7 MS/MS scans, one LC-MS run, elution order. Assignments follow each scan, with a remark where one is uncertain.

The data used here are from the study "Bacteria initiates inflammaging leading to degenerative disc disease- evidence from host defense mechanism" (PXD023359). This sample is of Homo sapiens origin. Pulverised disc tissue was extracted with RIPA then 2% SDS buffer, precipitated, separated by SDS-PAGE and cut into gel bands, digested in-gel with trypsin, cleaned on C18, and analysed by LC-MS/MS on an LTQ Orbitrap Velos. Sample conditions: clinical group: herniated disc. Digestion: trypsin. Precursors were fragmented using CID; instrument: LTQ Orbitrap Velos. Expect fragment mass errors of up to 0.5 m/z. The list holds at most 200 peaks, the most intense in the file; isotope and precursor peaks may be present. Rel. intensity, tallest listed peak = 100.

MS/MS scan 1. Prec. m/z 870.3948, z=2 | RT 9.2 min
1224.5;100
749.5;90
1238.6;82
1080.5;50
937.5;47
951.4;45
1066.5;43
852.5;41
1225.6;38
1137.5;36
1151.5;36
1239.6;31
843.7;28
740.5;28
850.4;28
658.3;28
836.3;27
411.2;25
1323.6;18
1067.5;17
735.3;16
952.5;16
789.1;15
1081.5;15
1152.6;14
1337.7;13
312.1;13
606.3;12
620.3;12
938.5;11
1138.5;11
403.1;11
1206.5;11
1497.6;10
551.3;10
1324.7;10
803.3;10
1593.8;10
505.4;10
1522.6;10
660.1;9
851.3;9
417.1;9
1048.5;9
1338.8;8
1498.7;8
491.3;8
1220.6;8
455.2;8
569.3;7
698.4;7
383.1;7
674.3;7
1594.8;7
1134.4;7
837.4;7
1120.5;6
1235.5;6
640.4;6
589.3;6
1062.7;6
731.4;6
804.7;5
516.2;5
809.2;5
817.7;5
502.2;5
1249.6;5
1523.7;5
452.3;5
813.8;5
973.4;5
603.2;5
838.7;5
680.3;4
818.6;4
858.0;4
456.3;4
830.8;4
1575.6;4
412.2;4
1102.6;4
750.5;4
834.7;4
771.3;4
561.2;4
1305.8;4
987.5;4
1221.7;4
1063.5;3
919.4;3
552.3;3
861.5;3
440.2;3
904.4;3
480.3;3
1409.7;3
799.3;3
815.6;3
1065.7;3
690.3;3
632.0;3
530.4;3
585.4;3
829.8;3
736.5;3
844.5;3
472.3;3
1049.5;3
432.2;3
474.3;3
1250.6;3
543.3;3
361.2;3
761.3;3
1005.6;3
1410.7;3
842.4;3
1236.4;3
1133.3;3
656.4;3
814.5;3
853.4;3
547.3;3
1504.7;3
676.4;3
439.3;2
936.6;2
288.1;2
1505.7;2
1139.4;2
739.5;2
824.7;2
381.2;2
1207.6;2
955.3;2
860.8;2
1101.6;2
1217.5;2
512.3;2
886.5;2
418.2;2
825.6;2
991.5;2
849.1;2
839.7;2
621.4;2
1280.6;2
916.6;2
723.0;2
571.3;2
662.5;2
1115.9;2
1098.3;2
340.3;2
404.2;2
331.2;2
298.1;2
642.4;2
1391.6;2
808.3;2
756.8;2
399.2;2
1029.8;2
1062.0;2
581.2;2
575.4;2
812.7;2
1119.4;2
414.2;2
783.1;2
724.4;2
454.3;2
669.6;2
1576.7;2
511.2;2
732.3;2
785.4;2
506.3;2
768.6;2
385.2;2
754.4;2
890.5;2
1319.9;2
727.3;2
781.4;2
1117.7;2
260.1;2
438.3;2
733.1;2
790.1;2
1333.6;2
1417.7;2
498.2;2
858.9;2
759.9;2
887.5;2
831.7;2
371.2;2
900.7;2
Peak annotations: nothing assigned
Best candidate: not identified

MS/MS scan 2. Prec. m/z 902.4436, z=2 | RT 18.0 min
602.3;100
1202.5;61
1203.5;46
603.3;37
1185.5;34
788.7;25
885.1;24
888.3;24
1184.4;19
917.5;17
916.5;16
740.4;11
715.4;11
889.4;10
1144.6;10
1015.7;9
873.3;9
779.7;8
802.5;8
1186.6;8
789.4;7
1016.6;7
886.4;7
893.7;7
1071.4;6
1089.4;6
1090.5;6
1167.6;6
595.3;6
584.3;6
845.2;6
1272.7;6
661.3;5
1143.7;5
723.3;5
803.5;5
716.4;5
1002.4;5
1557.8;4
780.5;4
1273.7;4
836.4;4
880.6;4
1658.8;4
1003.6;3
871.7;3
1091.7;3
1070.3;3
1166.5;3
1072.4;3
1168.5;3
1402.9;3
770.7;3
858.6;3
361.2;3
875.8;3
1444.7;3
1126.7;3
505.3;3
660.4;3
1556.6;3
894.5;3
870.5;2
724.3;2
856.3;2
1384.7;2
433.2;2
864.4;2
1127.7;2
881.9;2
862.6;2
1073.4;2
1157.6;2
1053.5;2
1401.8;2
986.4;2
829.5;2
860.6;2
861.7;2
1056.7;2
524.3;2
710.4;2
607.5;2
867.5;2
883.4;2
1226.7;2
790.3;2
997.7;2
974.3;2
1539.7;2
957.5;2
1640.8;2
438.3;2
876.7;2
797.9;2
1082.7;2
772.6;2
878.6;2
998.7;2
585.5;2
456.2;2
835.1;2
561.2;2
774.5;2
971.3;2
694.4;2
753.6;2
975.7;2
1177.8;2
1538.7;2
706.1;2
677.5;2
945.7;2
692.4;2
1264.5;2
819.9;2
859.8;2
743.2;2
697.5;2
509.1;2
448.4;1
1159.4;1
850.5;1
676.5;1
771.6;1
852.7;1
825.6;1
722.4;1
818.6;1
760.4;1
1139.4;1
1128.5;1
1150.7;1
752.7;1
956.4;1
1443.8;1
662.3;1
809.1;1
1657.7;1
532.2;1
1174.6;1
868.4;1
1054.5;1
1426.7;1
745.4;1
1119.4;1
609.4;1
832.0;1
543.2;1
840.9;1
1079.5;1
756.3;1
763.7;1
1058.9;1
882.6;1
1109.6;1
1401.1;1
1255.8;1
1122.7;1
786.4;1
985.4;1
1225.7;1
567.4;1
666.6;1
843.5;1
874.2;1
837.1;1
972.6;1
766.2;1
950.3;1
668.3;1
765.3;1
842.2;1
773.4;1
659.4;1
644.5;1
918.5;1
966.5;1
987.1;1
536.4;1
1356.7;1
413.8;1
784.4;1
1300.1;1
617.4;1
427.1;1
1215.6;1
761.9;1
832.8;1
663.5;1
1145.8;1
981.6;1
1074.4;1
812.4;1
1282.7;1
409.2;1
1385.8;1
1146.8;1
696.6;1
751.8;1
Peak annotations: nothing assigned
Best candidate: unknown

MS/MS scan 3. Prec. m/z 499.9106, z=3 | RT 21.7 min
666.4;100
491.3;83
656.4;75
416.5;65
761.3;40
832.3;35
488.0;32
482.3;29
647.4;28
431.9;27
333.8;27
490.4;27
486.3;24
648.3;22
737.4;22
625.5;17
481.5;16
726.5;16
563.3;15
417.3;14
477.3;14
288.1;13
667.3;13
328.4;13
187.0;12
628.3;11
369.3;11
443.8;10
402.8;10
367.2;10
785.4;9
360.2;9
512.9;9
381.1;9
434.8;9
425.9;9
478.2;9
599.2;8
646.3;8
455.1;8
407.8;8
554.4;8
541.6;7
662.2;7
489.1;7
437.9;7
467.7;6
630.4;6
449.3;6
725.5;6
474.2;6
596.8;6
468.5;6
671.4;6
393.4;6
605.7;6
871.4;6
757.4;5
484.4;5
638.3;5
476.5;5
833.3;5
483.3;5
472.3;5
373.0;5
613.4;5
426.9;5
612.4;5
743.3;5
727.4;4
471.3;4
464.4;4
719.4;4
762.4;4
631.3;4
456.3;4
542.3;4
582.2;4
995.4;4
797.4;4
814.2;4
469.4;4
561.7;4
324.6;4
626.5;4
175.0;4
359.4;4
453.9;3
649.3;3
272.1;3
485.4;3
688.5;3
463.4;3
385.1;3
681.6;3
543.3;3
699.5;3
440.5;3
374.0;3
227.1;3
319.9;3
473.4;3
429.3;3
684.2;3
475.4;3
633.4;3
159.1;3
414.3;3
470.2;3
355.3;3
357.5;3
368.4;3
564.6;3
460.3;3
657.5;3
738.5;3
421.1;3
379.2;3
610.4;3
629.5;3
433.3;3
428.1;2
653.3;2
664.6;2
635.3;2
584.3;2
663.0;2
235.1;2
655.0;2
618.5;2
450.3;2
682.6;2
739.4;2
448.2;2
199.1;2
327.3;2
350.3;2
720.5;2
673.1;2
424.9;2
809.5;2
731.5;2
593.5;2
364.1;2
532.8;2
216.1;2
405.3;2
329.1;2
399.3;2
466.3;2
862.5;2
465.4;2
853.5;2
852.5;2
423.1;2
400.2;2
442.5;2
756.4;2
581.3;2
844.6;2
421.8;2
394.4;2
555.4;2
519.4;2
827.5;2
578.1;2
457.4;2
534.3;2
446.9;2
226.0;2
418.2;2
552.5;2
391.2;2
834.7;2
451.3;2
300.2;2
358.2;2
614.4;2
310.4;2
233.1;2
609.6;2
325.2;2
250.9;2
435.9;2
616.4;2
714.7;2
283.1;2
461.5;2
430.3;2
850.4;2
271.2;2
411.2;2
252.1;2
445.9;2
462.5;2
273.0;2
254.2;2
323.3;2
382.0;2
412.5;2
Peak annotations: 666.4 -> y5+, 656.4 -> y10++, 416.5 -> b7++ or y3+, 761.3 -> b6+, 832.3 -> b7+, 647.4 -> y10-H2O++, 333.8 -> y5++, 486.3 -> y4-NH3+, 737.4 -> y6+, 563.3 -> y9++, 288.1 -> y2+, 667.3 -> y5+ isotope, 187.0 -> b2+, 369.3 -> y6++, 512.9 -> y8++, 381.1 -> b6++, 425.9 -> y7++, 474.2 -> b4+, 833.3 -> b7+ isotope, 762.4 -> b6+ isotope, 995.4 -> b8+, 738.5 -> y6+ isotope
Best candidate: GEWTC(+71.04)IAYSQLR (good, 90%)

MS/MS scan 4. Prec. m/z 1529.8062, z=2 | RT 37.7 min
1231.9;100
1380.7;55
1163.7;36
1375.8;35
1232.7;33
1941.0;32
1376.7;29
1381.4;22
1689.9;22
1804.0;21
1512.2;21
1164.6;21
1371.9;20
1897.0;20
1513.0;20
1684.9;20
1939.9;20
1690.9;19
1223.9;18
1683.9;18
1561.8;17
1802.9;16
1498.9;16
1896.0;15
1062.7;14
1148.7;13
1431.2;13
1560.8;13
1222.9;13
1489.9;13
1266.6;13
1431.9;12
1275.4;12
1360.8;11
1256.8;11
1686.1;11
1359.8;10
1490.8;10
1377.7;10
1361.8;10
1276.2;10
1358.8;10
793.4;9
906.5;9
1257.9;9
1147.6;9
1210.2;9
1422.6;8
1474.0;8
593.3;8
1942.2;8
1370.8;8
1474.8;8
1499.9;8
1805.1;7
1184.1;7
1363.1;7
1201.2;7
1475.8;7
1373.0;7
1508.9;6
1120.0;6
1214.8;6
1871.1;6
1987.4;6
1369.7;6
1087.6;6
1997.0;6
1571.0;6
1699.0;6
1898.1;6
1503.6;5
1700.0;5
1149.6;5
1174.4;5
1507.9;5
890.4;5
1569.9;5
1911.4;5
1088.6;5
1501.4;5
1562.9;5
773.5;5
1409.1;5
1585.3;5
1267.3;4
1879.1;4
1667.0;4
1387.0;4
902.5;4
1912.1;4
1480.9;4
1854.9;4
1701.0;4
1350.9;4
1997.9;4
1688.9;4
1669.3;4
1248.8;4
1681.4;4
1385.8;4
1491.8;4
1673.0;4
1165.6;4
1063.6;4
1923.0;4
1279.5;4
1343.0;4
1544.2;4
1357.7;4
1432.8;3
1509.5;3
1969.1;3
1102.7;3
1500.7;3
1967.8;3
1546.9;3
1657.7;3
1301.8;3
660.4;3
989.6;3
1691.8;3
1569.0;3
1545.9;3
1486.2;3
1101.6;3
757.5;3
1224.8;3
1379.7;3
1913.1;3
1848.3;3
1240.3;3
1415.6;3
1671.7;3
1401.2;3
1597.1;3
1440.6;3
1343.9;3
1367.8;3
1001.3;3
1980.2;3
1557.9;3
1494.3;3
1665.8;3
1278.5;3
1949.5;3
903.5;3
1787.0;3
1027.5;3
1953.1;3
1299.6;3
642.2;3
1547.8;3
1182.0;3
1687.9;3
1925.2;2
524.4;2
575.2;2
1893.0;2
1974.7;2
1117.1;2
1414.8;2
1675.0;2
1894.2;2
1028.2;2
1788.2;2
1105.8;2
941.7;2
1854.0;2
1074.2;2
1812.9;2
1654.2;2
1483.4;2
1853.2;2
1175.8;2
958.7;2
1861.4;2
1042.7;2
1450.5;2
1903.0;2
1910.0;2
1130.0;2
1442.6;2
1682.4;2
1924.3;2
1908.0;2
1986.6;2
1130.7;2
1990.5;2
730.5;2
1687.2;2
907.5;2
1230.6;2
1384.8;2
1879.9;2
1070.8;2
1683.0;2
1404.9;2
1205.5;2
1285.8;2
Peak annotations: 1231.9 -> y22++, 1380.7 -> y25++, 1163.7 -> y10+, 1375.8 -> y12+, 1376.7 -> y12+ isotope, 1689.9 -> y15+, 1804.0 -> y16+ isotope, 1164.6 -> y10+ isotope, 1897.0 -> b18+ isotope, 1684.9 -> b16+ isotope, 1939.9 -> y17+, 1690.9 -> y15+ isotope, 1683.9 -> b16+, 1802.9 -> y16+, 1498.9 -> b14+, 1896.0 -> b18+, 1062.7 -> y9+, 1560.8 -> y14+, 1489.9 -> y13+, 1275.4 -> y23++, 1256.8 -> b12+, 1490.8 -> y13+ isotope, 793.4 -> y6+, 906.5 -> y7+, 1257.9 -> b12+ isotope, 593.3 -> y4+, 1499.9 -> b14+ isotope, 1571.0 -> b15+ isotope, 1569.9 -> b15+, 773.5 -> b8-H2O+, 1879.1 -> b18-NH3+, 1480.9 -> b14-H2O+, 1063.6 -> y9+ isotope, 1923.0 -> y17-NH3+, 1357.7 -> y12-H2O+, 1102.7 -> b11-NH3+, 989.6 -> b10-NH3+, 1101.6 -> b11-H2O+, 907.5 -> y7+ isotope
Best candidate: VVTPLSPPTNLHLEANPDTGVLTVSW(+15.99)ER (fair, 70%)

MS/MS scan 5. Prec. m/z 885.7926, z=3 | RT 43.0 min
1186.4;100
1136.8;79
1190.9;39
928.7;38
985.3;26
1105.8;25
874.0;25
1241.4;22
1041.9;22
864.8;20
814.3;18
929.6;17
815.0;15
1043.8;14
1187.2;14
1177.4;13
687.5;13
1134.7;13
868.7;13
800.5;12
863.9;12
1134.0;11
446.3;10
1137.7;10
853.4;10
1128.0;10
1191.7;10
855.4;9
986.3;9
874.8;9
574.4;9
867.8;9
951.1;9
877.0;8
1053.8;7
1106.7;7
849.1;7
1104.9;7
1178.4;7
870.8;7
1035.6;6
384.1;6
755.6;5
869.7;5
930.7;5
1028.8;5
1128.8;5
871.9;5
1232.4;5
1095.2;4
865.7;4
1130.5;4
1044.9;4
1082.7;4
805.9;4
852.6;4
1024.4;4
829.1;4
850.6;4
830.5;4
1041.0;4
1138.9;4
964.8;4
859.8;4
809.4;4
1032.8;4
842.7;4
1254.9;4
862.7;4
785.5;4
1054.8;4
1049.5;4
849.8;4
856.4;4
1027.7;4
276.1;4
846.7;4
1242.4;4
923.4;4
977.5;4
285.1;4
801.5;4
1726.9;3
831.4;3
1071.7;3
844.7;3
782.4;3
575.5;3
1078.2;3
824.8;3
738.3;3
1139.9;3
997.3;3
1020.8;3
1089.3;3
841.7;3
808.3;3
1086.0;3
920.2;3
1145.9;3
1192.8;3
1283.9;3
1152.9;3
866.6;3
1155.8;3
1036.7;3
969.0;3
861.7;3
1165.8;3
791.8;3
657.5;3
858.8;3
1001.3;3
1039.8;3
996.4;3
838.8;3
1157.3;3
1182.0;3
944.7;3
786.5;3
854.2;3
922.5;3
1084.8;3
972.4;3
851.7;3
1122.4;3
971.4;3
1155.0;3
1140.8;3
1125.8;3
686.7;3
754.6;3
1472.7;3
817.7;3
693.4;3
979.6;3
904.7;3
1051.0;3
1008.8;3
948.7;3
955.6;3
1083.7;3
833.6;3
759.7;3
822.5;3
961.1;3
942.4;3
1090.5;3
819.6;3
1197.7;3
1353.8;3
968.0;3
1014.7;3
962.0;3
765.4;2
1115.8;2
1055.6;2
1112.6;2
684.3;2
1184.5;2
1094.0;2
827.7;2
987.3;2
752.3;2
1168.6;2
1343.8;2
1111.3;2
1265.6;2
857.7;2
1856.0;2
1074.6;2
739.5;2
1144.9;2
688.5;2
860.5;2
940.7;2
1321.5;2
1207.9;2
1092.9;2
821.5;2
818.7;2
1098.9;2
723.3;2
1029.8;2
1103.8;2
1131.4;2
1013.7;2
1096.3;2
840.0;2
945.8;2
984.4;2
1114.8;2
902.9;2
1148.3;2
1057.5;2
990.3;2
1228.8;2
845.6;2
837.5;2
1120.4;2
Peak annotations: 1186.4 -> y21++, 1136.8 -> y20++, 1190.9 -> b21++, 928.7 -> b16++, 985.3 -> b17++, 1105.8 -> b19++, 1241.4 -> b22++, 1041.9 -> b18++, 814.3 -> b14++, 929.6 -> y8+, 1043.8 -> y19++, 1177.4 -> y21-H2O++, 687.5 -> y6+, 800.5 -> y7+, 863.9 -> b15++, 1134.0 -> b20++, 446.3 -> y4+, 574.4 -> y5+, 951.1 -> y17++, 930.7 -> y8+ isotope, 1028.8 -> y9+, 801.5 -> y7+ isotope, 1726.9 -> b15+, 575.5 -> y5+ isotope, 684.3 -> b5+, 1856.0 -> b16+, 688.5 -> y6+ isotope, 1029.8 -> y9+ isotope
Best candidate: (+57.02)-NLVWNAGALHYSDEVEIIQGLTR (fair, 80%)

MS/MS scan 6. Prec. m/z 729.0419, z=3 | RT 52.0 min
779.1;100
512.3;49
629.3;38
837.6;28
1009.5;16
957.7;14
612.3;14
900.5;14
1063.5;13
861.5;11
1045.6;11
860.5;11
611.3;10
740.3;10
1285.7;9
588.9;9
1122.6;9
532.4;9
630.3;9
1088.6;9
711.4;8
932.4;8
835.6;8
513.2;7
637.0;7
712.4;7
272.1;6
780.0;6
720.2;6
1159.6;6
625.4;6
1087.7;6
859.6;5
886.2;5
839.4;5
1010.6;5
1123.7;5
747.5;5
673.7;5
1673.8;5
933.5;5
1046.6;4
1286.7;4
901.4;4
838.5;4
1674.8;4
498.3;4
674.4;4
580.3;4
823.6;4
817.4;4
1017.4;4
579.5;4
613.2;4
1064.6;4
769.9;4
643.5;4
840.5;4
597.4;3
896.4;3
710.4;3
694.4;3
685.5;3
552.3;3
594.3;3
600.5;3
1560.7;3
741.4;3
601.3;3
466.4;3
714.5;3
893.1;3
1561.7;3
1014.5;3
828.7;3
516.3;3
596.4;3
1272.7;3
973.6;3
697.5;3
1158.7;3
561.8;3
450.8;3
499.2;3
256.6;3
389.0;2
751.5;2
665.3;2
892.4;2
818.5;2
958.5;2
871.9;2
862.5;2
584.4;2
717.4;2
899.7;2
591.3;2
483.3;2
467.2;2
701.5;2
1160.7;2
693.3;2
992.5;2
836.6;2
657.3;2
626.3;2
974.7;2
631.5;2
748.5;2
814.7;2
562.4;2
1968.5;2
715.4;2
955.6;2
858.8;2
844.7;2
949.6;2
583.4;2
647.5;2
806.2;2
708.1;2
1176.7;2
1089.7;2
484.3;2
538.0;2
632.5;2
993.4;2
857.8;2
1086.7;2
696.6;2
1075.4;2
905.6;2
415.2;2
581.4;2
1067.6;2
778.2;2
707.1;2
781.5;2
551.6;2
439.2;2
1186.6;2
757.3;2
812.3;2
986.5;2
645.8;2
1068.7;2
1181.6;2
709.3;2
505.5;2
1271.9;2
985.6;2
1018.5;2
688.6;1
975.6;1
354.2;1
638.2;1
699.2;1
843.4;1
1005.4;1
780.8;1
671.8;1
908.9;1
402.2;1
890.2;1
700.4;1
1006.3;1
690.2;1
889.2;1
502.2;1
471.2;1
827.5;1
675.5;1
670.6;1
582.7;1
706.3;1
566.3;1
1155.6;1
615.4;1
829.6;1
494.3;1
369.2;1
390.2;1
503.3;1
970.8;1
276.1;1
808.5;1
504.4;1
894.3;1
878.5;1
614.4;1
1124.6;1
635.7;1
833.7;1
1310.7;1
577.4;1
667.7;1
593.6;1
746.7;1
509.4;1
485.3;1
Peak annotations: 779.1 -> y13++, 512.3 -> y4+, 629.3 -> b6+, 837.6 -> b15++, 1009.5 -> b10+, 957.7 -> b17++, 612.3 -> b6-NH3+, 900.5 -> y7+, 1063.5 -> y8+, 1045.6 -> y8-H2O+, 611.3 -> b6-H2O+, 740.3 -> y6+, 1285.7 -> b12+, 588.9 -> y9++, 1122.6 -> b11+, 532.4 -> y8++, 630.3 -> b6+ isotope, 835.6 -> y14++, 513.2 -> y4+ isotope, 272.1 -> y2+, 625.4 -> y5+, 839.4 -> b8+, 1010.6 -> b10+ isotope, 1123.7 -> b11+ isotope, 1673.8 -> b15+, 1046.6 -> y8-H2O+ isotope, 1286.7 -> b12+ isotope, 901.4 -> y7+ isotope, 1674.8 -> b15+ isotope, 498.3 -> b5-H2O+, 613.2 -> b6-NH3+ isotope, 1064.6 -> y8+ isotope, 643.5 -> b12++, 840.5 -> b8+ isotope, 896.4 -> b9+, 1560.7 -> b14+, 741.4 -> y6+ isotope, 1561.7 -> b14+ isotope, 516.3 -> b5+, 561.8 -> b11++, 256.6 -> y4++, 892.4 -> y15++, 992.5 -> b10-NH3+, 626.3 -> y5+ isotope, 993.4 -> b10-NH3+ isotope
Best candidate: SAGWNIPIGLLYC(+57.02)DLPE(+14.02)PR (good, 85%)

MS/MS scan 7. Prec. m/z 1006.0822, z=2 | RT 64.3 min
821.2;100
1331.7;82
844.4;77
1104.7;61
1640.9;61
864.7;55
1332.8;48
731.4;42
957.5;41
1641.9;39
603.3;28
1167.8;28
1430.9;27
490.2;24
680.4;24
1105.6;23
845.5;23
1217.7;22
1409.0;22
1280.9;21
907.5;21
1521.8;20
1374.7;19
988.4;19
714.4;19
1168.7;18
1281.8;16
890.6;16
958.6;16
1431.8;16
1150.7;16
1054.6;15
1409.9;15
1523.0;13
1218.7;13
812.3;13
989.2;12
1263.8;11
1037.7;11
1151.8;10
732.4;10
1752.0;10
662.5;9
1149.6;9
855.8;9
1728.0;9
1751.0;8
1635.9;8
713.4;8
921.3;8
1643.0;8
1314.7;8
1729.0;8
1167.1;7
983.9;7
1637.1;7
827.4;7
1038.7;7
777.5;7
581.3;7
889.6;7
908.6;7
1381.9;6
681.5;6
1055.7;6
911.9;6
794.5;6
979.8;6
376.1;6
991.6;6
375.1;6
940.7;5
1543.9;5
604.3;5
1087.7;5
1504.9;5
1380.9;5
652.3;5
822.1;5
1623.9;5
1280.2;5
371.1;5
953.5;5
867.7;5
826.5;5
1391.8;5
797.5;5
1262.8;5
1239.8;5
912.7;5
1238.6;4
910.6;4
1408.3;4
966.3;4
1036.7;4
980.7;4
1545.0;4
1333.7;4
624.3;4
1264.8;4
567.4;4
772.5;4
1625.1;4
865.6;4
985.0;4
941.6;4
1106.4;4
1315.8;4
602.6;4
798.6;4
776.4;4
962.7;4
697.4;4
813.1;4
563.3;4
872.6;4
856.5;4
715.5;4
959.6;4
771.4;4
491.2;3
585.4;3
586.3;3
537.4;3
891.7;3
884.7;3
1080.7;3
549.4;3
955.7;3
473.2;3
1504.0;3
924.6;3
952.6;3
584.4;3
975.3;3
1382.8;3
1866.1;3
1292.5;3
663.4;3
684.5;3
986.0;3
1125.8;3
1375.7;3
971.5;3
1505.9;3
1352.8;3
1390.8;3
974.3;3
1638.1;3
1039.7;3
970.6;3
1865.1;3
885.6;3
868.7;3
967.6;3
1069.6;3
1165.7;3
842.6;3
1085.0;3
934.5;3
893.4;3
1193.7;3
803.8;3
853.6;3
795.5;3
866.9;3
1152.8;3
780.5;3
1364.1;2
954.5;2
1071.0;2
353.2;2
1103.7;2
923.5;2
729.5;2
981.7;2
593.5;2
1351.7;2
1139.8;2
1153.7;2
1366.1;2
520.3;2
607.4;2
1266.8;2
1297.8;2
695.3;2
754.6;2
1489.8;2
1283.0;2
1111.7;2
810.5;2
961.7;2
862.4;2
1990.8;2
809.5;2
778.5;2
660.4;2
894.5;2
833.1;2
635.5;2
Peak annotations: 821.2 -> y14++, 1331.7 -> y11+, 844.4 -> y7+, 1104.7 -> y9+, 1640.9 -> y14+, 864.7 -> y15++, 1332.8 -> y11+ isotope, 731.4 -> y6+, 957.5 -> y8+, 1641.9 -> y14+ isotope, 603.3 -> y5+, 1167.8 -> b11+, 1430.9 -> y12+, 490.2 -> y4+, 680.4 -> b7+, 1105.6 -> y9+ isotope, 845.5 -> y7+ isotope, 1217.7 -> y10+, 1280.9 -> b12+, 907.5 -> b9+, 1521.8 -> b14+, 714.4 -> y6-NH3+, 1168.7 -> b11+ isotope, 1281.8 -> b12+ isotope, 890.6 -> b9-NH3+, 958.6 -> y8+ isotope, 1431.8 -> y12+ isotope, 1150.7 -> b11-NH3+, 1054.6 -> b10+, 1523.0 -> b14+ isotope, 1218.7 -> y10+ isotope, 1263.8 -> b12-NH3+, 1037.7 -> b10-NH3+, 1151.8 -> b11-NH3+ isotope, 732.4 -> y6+ isotope, 1752.0 -> b16+ isotope, 662.5 -> b7-H2O+, 1149.6 -> b11-H2O+, 1728.0 -> y15+, 1751.0 -> b16+, 1635.9 -> b15+, 713.4 -> y6-H2O+, 1314.7 -> y11-NH3+, 1729.0 -> y15+ isotope, 827.4 -> y7-NH3+, 1038.7 -> b10-NH3+ isotope, 777.5 -> b8-NH3+, 581.3 -> b6+, 889.6 -> b9-H2O+, 908.6 -> b9+ isotope, 681.5 -> b7+ isotope, 1055.7 -> b10+ isotope, 794.5 -> b8+, 376.1 -> y3+, 1543.9 -> y13+, 604.3 -> y5+ isotope, 1504.9 -> b14-NH3+, 1623.9 -> y14-NH3+, 1391.8 -> b13-NH3+, 1262.8 -> b12-H2O+, 1036.7 -> b10-H2O+, 1545.0 -> y13+ isotope, 1264.8 -> b12-NH3+ isotope, 1625.1 -> y14-NH3+ isotope, 1315.8 -> y11-NH3+ isotope, 776.4 -> b8-H2O+, 563.3 -> b6-H2O+, 715.5 -> y6-NH3+ isotope, 491.2 -> y4+ isotope, 891.7 -> b9-NH3+ isotope, 473.2 -> y4-NH3+, 1504.0 -> b14-H2O+, 1866.1 -> b17+ isotope, 663.4 -> b7-H2O+ isotope, 1505.9 -> b14-NH3+ isotope, 1390.8 -> b13-H2O+, 1865.1 -> b17+, 795.5 -> b8+ isotope, 353.2 -> b4-H2O+, 778.5 -> b8-NH3+ isotope
Best candidate: GLLSPLVNLFILQLNN(+0.98)NK (tentative, 55%) or GLLSPLVNLFILQLN(+0.98)NNK (speculative, 25%) or GLLSPLVNLFILQLNNN(+0.98)K (speculative, 15%)